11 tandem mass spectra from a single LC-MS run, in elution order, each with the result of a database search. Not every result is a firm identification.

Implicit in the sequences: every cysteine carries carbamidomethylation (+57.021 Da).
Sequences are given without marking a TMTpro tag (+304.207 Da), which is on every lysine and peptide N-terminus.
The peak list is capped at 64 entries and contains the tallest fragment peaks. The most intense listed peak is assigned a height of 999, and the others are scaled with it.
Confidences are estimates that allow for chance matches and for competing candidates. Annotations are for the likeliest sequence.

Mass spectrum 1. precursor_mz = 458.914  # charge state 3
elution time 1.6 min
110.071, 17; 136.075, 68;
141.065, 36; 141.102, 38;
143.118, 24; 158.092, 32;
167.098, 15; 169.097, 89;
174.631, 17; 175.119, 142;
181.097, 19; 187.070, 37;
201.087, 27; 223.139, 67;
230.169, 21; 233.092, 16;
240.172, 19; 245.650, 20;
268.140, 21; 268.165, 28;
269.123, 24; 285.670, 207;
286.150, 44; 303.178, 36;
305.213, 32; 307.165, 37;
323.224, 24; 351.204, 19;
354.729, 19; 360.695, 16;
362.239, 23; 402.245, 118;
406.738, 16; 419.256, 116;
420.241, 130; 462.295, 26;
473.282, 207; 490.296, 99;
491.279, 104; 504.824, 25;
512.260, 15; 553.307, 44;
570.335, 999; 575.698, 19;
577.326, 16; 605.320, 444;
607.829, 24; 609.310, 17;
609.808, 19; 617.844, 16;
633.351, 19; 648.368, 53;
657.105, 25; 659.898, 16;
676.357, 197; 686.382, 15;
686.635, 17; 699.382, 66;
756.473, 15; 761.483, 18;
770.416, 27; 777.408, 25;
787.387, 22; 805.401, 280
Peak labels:
- 158.092: y1-NH3
- 175.119: y1
- 286.150: y2-H2O
- 305.213: whole tag
- 420.241: b1
- 491.279: b2
- 553.307: y5-H2O
- 676.357: b4
- 699.382: y6
- 787.387: b5-NH3
Match: DAQGQPGLER
Estimated confidence: 0.90
Alternatives: none
Monoisotopic mass: 1373.7224 Da; Species: Homo sapiens

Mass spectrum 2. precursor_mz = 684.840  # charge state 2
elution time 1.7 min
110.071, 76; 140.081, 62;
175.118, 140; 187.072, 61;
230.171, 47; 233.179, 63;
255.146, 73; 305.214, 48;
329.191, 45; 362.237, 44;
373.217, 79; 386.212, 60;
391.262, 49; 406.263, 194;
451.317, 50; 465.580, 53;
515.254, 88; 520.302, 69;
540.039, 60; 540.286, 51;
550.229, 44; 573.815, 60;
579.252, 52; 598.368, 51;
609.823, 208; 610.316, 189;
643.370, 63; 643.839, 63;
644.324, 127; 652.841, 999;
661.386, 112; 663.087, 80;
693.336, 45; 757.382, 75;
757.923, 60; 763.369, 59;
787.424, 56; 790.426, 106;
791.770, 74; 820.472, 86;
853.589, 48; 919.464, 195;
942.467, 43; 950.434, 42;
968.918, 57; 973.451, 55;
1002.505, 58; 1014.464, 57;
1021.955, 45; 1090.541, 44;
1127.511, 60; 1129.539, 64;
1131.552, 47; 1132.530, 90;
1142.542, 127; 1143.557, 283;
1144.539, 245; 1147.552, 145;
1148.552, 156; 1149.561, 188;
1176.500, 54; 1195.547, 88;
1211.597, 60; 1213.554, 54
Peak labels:
- 175.118: y1
- 305.214: whole tag
- 386.212: y3-CH4SO
- 391.262: a1
- 515.254: y4-CH4SO
- 520.302: a2
- 579.252: y4
- 643.370: b3-H2O
- 652.841: precursor-CH4SO 2+
- 661.386: b3
- 757.382: y6-CH4SO
- 790.426: b4
- 919.464: b5
- 950.434: y7
- 1002.505: b6-CH4SO
Match: NELEEM(ox)QR
Estimated confidence: 0.90
Alternatives: none
Monoisotopic mass: 1367.6676 Da; Species: Homo sapiens

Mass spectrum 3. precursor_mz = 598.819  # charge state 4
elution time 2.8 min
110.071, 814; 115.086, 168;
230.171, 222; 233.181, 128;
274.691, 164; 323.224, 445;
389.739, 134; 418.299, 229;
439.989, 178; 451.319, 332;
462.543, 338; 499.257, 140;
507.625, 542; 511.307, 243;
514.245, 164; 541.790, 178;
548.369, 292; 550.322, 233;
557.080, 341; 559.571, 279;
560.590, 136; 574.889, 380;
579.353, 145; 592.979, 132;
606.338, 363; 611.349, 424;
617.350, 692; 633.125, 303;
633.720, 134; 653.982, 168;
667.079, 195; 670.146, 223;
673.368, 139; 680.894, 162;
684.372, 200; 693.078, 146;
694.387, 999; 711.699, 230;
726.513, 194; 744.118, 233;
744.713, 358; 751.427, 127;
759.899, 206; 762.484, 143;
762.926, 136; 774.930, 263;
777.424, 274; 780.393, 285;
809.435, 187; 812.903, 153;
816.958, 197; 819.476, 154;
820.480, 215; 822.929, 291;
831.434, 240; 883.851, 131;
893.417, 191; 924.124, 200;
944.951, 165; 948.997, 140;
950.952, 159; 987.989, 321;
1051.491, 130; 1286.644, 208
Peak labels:
- 110.071: H immonium
- 418.299: b1
- 451.319: y1
- 611.349: y2
- 617.350: b8 2+
- 694.387: b10 2+
- 822.929: b12 2+
- 987.989: y14 2+
Match: LSTLTRPCPGPCHCK
Estimated confidence: 0.90
Alternatives: none
Monoisotopic mass: 2391.2471 Da; Species: Homo sapiens

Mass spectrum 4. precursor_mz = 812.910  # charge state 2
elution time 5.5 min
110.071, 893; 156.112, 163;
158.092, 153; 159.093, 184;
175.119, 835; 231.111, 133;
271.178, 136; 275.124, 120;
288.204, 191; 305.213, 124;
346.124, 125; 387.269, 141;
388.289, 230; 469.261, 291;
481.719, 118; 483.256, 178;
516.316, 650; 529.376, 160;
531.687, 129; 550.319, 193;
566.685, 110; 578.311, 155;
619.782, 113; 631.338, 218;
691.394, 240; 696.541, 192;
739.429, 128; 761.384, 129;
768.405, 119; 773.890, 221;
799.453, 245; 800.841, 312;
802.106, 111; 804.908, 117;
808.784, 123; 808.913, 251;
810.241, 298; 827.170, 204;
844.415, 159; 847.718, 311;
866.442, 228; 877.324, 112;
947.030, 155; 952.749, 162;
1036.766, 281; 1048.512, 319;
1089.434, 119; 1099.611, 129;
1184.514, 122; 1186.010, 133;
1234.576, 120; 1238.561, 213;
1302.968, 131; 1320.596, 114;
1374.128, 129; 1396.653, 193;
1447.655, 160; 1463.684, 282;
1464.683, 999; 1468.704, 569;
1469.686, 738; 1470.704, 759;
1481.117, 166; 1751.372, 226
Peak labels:
- 158.092: y1-NH3
- 159.093: W immonium
- 175.119: y1
- 271.178: y2-NH3
- 288.204: y2
- 305.213: whole tag
- 346.124: TED internal
- 387.269: y3
- 516.316: y4
- 550.319: a3
- 578.311: b3
- 631.338: y5
- 844.415: y7-NH3
- 1238.561: b8
Match: SGEWTEDEVLR
Estimated confidence: 0.99
Alternatives: none
Monoisotopic mass: 1623.8065 Da; Species: Homo sapiens

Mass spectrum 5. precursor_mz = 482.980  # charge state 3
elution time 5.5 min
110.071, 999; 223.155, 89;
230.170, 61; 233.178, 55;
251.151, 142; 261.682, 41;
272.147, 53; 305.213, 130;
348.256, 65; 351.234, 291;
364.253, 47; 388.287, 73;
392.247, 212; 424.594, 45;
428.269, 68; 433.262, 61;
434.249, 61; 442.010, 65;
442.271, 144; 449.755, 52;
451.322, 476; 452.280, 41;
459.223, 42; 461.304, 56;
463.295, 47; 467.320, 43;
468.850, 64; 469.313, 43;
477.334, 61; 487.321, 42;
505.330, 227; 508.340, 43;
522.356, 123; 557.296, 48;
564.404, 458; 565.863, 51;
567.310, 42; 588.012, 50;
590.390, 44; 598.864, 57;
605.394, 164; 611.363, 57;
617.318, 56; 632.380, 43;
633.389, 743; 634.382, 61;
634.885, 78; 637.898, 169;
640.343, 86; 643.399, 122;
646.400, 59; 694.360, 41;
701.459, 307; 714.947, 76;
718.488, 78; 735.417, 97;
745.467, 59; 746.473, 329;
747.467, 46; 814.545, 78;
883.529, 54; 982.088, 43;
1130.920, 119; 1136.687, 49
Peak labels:
- 110.071: H immonium
- 223.155: LH-CO internal
- 251.151: LH internal
- 305.213: whole tag
- 351.234: y3 2+
- 364.253: a1
- 392.247: b1
- 433.262: b5-H2O 2+
- 442.271: b5 2+
- 451.322: y1
- 463.295: y5-NH3 2+
- 477.334: a2
- 487.321: b2-H2O
- 505.330: b2
- 564.404: y2
- 605.394: a3
- 633.389: b3
- 701.459: y3
- 746.473: b4
- 814.545: y4
- 883.529: b5
Match: SLQLHLK
Estimated confidence: 0.99
Alternatives: none
Monoisotopic mass: 1445.9215 Da; Species: Homo sapiens

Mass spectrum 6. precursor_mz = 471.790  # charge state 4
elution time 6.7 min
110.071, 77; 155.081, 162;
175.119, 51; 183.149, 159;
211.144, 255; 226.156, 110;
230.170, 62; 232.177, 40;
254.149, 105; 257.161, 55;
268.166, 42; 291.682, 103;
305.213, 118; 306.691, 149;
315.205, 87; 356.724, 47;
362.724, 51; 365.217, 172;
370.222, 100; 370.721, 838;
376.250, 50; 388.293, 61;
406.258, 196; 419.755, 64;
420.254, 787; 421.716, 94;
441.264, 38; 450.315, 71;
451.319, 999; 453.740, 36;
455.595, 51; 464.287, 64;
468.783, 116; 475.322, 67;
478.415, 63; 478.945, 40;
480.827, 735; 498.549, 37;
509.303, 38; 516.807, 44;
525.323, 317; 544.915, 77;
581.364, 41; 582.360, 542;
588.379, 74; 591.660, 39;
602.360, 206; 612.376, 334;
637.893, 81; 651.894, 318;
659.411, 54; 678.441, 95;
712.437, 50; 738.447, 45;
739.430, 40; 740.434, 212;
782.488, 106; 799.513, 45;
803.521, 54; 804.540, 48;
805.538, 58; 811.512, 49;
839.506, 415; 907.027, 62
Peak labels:
- 110.071: H immonium
- 155.081: PG internal
- 183.149: PL-CO internal
- 211.144: PL internal
- 254.149: PGV internal
- 268.166: LPG internal
- 291.682: y2 2+
- 305.213: whole tag
- 306.691: b3 2+
- 365.217: PLPG internal
- 370.721: b4 2+
- 376.250: b1
- 420.254: b5 2+
- 451.319: y1
- 464.287: PLPGV internal
- 468.783: b6 2+
- 475.322: b2
- 516.807: b7-NH3 2+
- 525.323: b7 2+
- 582.360: y2
- 602.360: b9 2+
- 612.376: b3
- 651.894: b10 2+
- 712.437: a4
- 738.447: y4
- 740.434: b4
- 811.512: a5
- 839.506: b5
Match: AVHQVPLPGVMK
Estimated confidence: 0.99
Alternatives: none
Monoisotopic mass: 1883.1312 Da; Species: Homo sapiens

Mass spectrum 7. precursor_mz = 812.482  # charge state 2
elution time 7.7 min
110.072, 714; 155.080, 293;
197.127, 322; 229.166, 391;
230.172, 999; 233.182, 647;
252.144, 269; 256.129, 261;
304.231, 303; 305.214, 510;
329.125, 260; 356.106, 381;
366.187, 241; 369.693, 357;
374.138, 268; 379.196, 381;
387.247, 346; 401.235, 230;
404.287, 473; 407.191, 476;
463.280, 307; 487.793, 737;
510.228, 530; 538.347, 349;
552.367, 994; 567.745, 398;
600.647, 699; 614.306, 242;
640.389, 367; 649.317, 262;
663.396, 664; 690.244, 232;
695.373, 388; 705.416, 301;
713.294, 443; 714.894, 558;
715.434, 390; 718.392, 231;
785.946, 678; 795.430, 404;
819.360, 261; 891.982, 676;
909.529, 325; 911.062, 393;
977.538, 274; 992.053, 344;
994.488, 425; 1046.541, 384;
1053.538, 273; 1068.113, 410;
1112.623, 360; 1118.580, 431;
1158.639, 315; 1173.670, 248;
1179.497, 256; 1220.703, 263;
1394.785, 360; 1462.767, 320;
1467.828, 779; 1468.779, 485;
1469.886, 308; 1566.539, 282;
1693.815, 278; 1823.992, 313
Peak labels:
- 305.214: whole tag
- 404.287: b1
- 552.367: y2
- 663.396: b4
- 715.434: y3
- 909.529: b6
- 1173.670: b8
- 1220.703: y8
Match: VSTAFVYTK
Estimated confidence: 0.90
Alternatives: none
Monoisotopic mass: 1622.9529 Da; Species: Homo sapiens

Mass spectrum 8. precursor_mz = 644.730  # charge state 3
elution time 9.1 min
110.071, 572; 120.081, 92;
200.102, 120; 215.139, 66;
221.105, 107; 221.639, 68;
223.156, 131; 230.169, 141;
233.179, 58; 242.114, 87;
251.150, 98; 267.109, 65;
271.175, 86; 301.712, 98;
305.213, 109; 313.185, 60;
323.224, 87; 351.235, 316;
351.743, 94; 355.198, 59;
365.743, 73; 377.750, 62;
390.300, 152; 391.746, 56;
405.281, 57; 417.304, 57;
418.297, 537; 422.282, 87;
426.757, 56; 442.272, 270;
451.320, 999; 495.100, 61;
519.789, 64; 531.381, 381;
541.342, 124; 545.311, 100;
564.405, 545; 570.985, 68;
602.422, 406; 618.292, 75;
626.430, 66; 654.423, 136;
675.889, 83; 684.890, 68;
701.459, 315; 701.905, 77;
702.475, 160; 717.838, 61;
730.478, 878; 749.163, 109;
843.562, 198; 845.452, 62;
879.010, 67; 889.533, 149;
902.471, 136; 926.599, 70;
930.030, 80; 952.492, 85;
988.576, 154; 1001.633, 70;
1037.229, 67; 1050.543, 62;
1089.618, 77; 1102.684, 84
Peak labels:
- 110.071: H immonium
- 200.102: AQ internal
- 215.139: IT internal
- 223.156: HL-CO internal
- 251.150: HL internal
- 267.109: EH internal
- 305.213: whole tag
- 313.185: LAQ internal
- 351.235: y3 2+
- 390.300: a1
- 418.297: b1
- 451.320: y1
- 531.381: b2
- 545.311: y7 2+
- 564.405: y2
- 602.422: b3
- 675.889: b10-H2O 2+
- 684.890: b10 2+
- 701.459: y3
- 730.478: b4
- 843.562: b5
- 926.599: b6-H2O
- 988.576: y6
- 1001.633: b7
- 1089.618: y7
- 1102.684: b8
Match: ILAQITGTEHLK
Estimated confidence: 0.99
Alternatives: none
Monoisotopic mass: 1931.1701 Da; Species: Homo sapiens

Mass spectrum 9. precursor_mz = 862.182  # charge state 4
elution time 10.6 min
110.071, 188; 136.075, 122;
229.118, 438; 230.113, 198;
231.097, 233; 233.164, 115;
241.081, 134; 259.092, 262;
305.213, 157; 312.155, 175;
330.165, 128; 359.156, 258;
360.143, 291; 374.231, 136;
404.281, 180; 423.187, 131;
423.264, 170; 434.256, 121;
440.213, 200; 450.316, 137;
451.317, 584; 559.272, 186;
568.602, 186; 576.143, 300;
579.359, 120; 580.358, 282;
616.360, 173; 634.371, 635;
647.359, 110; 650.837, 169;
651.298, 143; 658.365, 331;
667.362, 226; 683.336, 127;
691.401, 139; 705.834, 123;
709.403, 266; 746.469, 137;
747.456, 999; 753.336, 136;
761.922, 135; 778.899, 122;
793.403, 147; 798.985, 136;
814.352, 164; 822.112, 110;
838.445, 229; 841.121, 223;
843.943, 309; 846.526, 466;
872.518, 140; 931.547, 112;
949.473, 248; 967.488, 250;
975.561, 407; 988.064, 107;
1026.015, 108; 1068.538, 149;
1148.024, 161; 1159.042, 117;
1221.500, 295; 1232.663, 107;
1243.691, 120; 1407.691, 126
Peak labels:
- 305.213: whole tag
- 312.155: VTE-H2O internal
- 330.165: VTE internal
- 359.156: EQT internal
- 434.256: b1
- 451.317: y1
- 580.358: y2
- 616.360: b3-H2O
- 634.371: b3
- 691.401: y3-H2O
- 709.403: y3
- 747.456: b4
- 838.445: y4
- 846.526: b5
- 949.473: y5-H2O
- 967.488: y5
- 975.561: b6
- 1068.538: y6
- 1232.663: b8
- 1407.691: y9-H2O
Match: ETVIVEEQTEETQVTEEVTEEEEK
Estimated confidence: 0.99
Alternatives: none
Monoisotopic mass: 3444.7016 Da; Species: Homo sapiens

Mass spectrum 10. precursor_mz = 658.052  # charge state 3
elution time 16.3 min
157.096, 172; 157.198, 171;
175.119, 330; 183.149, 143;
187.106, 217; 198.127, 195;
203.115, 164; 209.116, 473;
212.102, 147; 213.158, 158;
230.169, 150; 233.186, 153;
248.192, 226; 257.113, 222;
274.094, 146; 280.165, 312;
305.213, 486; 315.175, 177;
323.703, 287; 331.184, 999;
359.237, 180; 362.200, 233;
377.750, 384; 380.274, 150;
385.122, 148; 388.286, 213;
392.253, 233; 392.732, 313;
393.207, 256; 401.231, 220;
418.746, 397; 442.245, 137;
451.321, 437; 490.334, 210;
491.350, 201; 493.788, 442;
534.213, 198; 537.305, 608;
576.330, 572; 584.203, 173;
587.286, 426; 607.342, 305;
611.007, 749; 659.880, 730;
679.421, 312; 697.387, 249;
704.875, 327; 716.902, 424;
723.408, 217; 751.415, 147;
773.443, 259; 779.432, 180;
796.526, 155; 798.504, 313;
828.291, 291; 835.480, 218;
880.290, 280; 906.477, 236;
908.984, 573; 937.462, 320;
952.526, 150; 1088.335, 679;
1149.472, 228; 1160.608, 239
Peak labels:
- 305.213: whole tag
- 451.321: y1
- 576.330: b3
- 723.408: b4
Match: AAEFLQMLEAIK
Estimated confidence: 0.60
Alternatives: anything else (0.40)

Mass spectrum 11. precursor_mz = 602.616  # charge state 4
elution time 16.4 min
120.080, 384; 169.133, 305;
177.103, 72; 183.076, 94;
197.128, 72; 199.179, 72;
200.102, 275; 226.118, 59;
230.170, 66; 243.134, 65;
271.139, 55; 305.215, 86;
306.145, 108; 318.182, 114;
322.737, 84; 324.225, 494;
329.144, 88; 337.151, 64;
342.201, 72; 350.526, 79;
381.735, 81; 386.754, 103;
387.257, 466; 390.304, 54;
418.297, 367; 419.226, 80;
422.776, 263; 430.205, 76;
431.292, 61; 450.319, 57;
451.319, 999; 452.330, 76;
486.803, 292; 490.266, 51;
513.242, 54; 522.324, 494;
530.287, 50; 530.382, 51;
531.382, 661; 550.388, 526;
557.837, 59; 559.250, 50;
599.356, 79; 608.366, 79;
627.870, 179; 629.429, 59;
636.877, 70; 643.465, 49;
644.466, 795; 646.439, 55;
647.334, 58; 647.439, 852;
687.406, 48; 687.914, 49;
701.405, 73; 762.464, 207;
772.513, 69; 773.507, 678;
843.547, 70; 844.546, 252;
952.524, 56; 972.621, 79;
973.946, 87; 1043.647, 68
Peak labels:
- 120.080: F immonium
- 169.133: PV-CO internal
- 197.128: PV internal
- 200.102: AQ internal
- 243.134: LE internal
- 271.139: AQA internal
- 305.215: whole tag
- 306.145: TGF internal
- 318.182: GFL internal
- 324.225: y3 2+
- 329.144: EAQ internal
- 342.201: LLD internal
- 381.735: y4 2+
- 390.304: a1
- 418.297: b1
- 419.226: TGFL internal
- 451.319: y1
- 531.382: b2
- 550.388: y2
- 629.429: y3-H2O
- 644.466: b3
- 647.439: y3
- 762.464: y4
- 773.507: b4
- 844.546: b5
- 1043.647: b7
Match: LLLEAQAATGFLLDPVK
Estimated confidence: 0.99
Alternatives: none
Monoisotopic mass: 2406.4383 Da; Species: Homo sapiens

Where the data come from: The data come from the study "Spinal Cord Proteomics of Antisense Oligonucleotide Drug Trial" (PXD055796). Source species: Homo sapiens. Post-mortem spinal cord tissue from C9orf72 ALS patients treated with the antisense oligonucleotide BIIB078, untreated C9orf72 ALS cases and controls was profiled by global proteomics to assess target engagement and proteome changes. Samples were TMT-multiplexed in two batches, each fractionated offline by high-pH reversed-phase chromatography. The sample: run type: fraction series; material: spinal cord tissue; extract: high-pH reversed-phase peptide fraction; fraction: 28. The protease used was trypsin. How were the spectra acquired? On Orbitrap Astral, using HCD.